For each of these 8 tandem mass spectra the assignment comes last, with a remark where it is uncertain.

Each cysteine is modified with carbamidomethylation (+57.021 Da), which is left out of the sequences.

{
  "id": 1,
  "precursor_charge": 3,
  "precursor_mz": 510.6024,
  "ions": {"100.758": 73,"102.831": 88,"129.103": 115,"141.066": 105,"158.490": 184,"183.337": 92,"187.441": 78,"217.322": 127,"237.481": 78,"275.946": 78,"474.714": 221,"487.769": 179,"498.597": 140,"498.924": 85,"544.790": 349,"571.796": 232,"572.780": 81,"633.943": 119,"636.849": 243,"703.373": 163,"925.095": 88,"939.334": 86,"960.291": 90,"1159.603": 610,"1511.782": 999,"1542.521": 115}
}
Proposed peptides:
  QELANGTLKQENGK, high
Peak labels: 129.10 is y1-H2O, 487.77 is y9++, 544.79 is y10++, 571.80 is y11-NH3++, 636.85 is y12++, 703.37 is y6, 1159.60 is y11

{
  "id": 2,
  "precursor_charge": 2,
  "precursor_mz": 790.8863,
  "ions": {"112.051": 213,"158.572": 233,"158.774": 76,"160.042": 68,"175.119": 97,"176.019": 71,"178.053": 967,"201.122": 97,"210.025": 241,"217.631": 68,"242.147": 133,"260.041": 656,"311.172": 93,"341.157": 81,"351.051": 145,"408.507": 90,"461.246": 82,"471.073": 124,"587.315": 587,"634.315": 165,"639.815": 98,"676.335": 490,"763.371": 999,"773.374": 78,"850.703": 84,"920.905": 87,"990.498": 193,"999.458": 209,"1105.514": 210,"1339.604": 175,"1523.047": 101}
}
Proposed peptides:
  GAISFDNLSGASASQR, high
Peak labels: 175.12 is y1, 242.15 is b3, 311.17 is b4-H2O, 461.25 is y4, 676.34 is y7, 763.37 is y8, 990.50 is y10, 1105.51 is y11, 1339.60 is y13

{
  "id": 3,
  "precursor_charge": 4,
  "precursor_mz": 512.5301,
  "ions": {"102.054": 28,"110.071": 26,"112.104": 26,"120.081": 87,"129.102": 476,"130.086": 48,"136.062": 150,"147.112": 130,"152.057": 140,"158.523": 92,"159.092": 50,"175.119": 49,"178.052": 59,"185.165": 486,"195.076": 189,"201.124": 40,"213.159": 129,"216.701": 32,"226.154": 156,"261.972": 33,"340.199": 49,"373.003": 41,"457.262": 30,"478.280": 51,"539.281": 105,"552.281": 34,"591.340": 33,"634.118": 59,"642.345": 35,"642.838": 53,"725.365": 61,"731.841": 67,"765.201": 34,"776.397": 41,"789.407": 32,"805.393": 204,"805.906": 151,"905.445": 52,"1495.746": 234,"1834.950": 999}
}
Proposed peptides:
  VLPKNPDKHLEAGCDLLK, high
Peak labels: 102.05 is imm(E), 110.07 is imm(H), 129.10 is y1-H2O, 130.09 is y1-NH3, 147.11 is y1, 185.17 is a2, 213.16 is b2, 226.15 is internal PK, 340.20 is internal PKN, 552.28 is internal PKNPD, 642.35 is y11++, 776.40 is y7, 805.39 is y14++, 905.45 is y8, 1495.75 is y13, 1834.95 is y16

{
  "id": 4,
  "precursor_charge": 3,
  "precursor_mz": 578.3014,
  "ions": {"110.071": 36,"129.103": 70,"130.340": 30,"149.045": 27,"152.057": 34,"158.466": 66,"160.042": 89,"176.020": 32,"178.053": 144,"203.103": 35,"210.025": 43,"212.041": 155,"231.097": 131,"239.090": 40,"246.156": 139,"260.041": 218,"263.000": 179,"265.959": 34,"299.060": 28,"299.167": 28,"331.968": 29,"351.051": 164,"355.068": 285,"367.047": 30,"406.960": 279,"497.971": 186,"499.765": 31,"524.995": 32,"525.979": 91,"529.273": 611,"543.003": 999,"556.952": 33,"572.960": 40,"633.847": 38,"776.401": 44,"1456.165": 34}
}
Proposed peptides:
  TEAMKITLSTQPADAR, low
Peak labels: 203.10 is a2, 231.10 is b2, 246.16 is y2, 529.27 is y5

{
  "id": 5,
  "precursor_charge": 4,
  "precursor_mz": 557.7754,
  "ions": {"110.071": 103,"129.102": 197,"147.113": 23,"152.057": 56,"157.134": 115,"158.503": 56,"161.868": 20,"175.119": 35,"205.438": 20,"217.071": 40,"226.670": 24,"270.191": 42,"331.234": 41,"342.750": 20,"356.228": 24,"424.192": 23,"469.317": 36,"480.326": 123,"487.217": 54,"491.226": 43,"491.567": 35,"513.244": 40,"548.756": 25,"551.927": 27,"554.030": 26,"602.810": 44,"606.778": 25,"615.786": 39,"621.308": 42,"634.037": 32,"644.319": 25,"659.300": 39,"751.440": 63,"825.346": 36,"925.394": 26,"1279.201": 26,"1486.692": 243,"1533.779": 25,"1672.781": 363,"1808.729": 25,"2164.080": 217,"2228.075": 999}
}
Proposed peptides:
  RIPIVGDEHADM[Oxidation]EKGTGCVK, high
Peak labels: 110.07 is imm(H), 129.10 is y1-H2O, 147.11 is y1, 175.12 is b3-H2O++, 270.19 is b2, 480.33 is b4, 513.24 is y9++, 621.31 is y6, 751.44 is b7, 825.35 is y15++, 2228.08 is parent

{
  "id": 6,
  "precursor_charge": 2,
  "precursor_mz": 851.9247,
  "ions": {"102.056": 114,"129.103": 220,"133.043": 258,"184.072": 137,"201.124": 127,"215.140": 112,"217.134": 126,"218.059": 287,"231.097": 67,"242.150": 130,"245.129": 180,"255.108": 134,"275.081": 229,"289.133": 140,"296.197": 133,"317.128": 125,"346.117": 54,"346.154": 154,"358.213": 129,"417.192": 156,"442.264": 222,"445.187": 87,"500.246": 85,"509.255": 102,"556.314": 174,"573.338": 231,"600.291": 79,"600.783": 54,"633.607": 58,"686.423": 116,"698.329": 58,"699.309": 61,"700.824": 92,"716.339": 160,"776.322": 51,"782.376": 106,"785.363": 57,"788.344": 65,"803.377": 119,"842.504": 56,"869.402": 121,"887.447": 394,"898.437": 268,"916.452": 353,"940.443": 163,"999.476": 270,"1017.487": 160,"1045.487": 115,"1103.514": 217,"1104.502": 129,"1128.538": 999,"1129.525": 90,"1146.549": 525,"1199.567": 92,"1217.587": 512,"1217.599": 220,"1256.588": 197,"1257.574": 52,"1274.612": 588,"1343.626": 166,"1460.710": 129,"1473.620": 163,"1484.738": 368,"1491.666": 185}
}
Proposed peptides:
  EIPFLYASSAATYGGR, high
Peak labels: 102.06 is a1, 215.14 is a2, 600.29 is y12-NH3++, 782.38 is y8, 869.40 is y9, 940.44 is y10, 1103.51 is y11, 1199.57 is y12-NH3, 1460.71 is y14

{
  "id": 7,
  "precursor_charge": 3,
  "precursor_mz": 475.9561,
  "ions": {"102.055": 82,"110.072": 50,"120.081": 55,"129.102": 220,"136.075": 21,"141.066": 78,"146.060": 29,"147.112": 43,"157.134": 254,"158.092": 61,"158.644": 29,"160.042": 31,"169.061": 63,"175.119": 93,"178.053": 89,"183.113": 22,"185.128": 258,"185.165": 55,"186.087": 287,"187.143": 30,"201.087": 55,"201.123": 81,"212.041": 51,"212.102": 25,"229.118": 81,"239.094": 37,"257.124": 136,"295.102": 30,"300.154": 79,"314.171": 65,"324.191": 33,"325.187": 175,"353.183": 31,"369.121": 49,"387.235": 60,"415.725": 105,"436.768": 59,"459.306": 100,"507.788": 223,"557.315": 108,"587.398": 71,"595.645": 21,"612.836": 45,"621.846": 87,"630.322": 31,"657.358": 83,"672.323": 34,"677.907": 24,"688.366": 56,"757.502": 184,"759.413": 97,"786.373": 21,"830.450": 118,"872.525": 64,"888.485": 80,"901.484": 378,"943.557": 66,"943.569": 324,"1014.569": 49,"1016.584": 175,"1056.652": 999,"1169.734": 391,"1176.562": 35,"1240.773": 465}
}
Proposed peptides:
  ANALLADGLKGVKR, very high
Peak labels: 157.13 is internal AL-CO, 158.09 is a2, 169.06 is b2-NH3, 175.12 is y1, 185.13 is internal AL, 186.09 is b2, 257.12 is b3, 300.15 is internal LAD, 353.18 is b4-NH3, 436.77 is y8++, 459.31 is y4, 587.40 is y5, 677.91 is y13++, 757.50 is y7, 872.53 is y8, 943.57 is y9, 1056.65 is y10, 1169.73 is y11, 1240.77 is y12

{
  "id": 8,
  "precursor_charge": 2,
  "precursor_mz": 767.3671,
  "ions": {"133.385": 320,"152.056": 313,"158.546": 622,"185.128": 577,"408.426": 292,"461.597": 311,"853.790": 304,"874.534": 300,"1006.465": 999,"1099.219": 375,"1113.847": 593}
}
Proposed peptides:
  LADEVDESAKEAEK, low
Peak labels: 185.13 is b2, 1006.47 is y9

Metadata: This sample is of Escherichia coli origin. Digestion: trypsin. The measurements were made on Q Exactive Plus. Charge deconvolution was applied to those fragments whose charge was readable.